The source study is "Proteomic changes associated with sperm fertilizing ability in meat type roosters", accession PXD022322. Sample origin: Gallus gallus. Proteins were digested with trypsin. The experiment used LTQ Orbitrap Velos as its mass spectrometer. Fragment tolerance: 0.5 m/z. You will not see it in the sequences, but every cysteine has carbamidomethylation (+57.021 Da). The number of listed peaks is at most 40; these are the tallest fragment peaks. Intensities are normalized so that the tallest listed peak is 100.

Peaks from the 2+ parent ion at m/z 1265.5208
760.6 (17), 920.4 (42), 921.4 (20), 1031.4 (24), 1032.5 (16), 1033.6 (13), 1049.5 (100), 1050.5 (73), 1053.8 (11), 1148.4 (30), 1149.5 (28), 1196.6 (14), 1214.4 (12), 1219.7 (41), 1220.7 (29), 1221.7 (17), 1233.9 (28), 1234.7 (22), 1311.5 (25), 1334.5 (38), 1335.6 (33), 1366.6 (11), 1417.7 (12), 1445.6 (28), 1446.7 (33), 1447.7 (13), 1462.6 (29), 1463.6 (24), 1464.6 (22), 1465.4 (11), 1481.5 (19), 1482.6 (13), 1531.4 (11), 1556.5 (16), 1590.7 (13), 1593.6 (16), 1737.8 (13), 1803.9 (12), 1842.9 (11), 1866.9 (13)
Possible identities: {"NADM[+15.9949]SEEM[+15.9949]QQDAVECATQALEK": "90%"}
Theoretical neutral mass: 2529.0305 Da; Error: -1.4 ppm; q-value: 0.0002; Observed mass: 2529.027 Da; Residues whose order the peaks leave open: N1-E6, A16-K22
Annotation: 760.6 [y7+]; 920.4 [y8+]; 921.4 [y8+ isotope]; 1031.4 [y9-H2O+]; 1032.5 [y9-H2O+ isotope]; 1049.5 [y9+]; 1050.5 [y9+ isotope]; 1148.4 [y10+]; 1149.5 [y10+ isotope]; 1196.6 [b10+]; 1219.7 [y11+]; 1220.7 [y11+ isotope]; 1311.5 [b11+]; 1334.5 [y12+]; 1335.6 [y12+ isotope]; 1445.6 [y13-NH3+]; 1462.6 [y13+]; 1481.5 [b13+]; 1482.6 [b13+ isotope]; 1590.7 [y14+]; 1593.6 [b14-NH3+]; 1737.8 [y15+]; 1866.9 [y16+]